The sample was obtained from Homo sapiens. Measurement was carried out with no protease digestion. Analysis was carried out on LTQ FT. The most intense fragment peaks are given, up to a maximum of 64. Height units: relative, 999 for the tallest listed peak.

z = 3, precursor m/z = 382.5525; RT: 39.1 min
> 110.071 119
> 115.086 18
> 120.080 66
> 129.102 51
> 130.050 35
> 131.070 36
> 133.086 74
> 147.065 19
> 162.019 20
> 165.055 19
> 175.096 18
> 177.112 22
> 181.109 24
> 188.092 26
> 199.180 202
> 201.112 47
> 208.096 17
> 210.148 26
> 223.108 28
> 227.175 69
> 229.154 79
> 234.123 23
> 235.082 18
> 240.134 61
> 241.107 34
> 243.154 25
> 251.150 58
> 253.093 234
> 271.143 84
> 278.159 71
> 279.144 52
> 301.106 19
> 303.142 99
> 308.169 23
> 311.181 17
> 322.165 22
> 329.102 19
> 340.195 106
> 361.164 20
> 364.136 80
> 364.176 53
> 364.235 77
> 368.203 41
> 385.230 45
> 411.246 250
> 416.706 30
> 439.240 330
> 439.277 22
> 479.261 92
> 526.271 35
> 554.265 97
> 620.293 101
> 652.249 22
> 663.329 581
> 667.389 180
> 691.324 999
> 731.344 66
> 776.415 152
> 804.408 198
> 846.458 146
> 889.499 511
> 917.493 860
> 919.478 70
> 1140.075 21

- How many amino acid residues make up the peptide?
  Residues: 11.

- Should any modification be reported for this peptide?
  No modifications to list.

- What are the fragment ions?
  y2 +PL (229.154); y7 (667.389); y9 +HD (919.478); b2 +II (227.175); b3 +H (364.235); b4 +D (479.261); b4^2 (240.134); b8 (846.458); b9 +A (917.493); b6-18^2 (308.169); a2 (199.180); a9 (889.499); PGR internal (311.181); PGRG internal (368.203); PGRGA internal (439.240); immonium H (110.071)

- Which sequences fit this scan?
  #1 IIHDPGRGAPL | near certain, 99%

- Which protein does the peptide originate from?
  Large ribosomal subunit protein uL2 (RPL8, P62917), residues 48 to 58.

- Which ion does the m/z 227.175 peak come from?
  Identity of m/z 227.175: b2 - the first 2 residues (II), charge 1+.

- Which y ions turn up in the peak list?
  y2, y7 and y9.